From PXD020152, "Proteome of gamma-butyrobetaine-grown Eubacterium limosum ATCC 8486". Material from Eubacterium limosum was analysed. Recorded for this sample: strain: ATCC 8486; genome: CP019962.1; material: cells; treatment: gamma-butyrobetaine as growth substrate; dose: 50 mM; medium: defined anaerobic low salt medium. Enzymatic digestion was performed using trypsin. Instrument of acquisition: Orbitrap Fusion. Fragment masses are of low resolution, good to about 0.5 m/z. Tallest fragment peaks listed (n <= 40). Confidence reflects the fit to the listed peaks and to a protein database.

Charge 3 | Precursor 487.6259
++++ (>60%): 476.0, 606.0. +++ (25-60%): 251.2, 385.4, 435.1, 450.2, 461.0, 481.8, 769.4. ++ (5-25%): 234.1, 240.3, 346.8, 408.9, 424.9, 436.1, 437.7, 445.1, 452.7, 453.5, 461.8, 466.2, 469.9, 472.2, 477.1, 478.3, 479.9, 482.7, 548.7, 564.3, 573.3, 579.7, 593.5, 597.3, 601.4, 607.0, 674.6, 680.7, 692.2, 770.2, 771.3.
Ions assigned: 573.3 [y5], 769.4 [y7 +PV], 385.4 [y7^2], 548.7 [y10^2 +AQK], 606.0 [y11^2 +N], 674.6 [y12^2 +H], 450.2 [y12^3], 251.2 [b2 +LH], 564.3 [b5 +NAQ], 692.2 [b6 +K], 346.8 [b6^2], 445.1 [b8^2 +PV], 593.5 [b11^2 +ALI], 234.1 [b2-NH3], 481.8 [precursor-H2O^3], 770.2 [y7 iso1]
Hits: {"LHNAQKPVALIEK": "99%"}
Mass error: +3.3 ppm
Organism: Eubacterium limosum
Precursor neutral mass: 1459.856 Da